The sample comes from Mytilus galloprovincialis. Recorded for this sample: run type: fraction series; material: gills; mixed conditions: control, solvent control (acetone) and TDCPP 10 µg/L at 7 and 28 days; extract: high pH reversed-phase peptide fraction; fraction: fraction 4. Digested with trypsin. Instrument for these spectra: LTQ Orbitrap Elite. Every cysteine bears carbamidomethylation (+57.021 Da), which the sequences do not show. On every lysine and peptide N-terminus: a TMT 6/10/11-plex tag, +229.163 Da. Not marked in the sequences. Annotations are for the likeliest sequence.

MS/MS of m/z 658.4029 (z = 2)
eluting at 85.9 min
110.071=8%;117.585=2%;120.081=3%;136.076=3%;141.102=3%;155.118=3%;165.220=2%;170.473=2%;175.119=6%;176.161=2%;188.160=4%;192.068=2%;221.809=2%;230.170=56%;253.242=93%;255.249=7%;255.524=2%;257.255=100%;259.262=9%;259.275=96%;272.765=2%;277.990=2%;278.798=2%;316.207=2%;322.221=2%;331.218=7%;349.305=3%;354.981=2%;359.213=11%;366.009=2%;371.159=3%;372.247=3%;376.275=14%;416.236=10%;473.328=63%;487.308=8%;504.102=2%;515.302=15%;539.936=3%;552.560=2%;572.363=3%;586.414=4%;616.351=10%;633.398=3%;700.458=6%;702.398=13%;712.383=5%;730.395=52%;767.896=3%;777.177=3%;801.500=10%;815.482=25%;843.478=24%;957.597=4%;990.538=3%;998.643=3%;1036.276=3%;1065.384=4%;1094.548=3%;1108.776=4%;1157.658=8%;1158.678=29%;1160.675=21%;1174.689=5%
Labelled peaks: 230.170: tag ion | 331.218: a1 | 359.213: b1 | 376.275: y1 | 416.236: b2 | 473.328: y2 | 487.308: a3 | 515.302: b3 | 586.414: y3 | 616.351: b4 | 700.458: y4 | 702.398: a5 | 712.383: b5-H2O | 730.395: b5 | 801.500: y5 | 815.482: a6 | 843.478: b6 | 957.597: y7
What it could be:
  EGVTNIPK: 99%
Calculated mass: 1314.7913 Da; Explained intensity: 42%; Bond coverage: 7 of 7; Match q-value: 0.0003; Species: Mytilus galloprovincialis; Measured neutral mass: 1314.791 Da; Order not fixed by the main ion series: none